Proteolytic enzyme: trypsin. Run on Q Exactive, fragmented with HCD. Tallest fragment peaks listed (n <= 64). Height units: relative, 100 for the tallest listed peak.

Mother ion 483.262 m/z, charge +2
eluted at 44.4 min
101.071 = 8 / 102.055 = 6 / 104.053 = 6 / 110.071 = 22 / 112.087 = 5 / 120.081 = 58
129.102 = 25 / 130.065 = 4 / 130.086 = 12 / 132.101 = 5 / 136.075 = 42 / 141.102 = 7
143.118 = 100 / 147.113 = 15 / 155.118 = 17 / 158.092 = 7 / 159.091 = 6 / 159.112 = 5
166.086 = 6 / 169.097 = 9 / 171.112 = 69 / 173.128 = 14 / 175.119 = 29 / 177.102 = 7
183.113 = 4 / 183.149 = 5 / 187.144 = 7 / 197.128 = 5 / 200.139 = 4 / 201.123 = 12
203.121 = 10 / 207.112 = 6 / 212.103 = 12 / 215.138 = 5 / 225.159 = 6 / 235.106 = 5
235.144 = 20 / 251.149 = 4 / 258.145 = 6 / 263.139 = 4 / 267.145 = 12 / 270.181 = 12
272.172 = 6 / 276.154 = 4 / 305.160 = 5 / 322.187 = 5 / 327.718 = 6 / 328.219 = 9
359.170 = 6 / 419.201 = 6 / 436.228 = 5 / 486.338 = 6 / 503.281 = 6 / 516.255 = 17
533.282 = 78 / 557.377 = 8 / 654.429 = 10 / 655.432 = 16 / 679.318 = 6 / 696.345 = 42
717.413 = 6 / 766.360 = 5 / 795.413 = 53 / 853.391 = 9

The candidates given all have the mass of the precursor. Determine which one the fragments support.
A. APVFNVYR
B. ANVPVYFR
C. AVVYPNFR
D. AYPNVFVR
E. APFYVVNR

AVVYPNFR, labeled C. The b and y ions that match come to 3 for A, 2 for B, 9 for C, 2 for D and 2 for E.

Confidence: almost certain
Ions assigned:
m/z 143.12: a2
m/z 533.28: y4
m/z 171.11: b2
m/z 120.08: immonium F
m/z 795.41: y6
m/z 696.35: y5
m/z 136.08: immonium Y
m/z 175.12: y1
m/z 235.14: int VY-CO
m/z 516.26: y4-NH3
m/z 270.18: b3
m/z 212.10: int PN
m/z 267.15: y4²⁺
m/z 158.09: y1-NH3
m/z 359.17: int PNF
m/z 679.32: y5-NH3
m/z 419.20: y3-NH3
m/z 436.23: y3
m/z 305.16: y2-NH3
m/z 322.19: y2
m/z 112.09: immonium R-NH3
m/z 263.14: int VY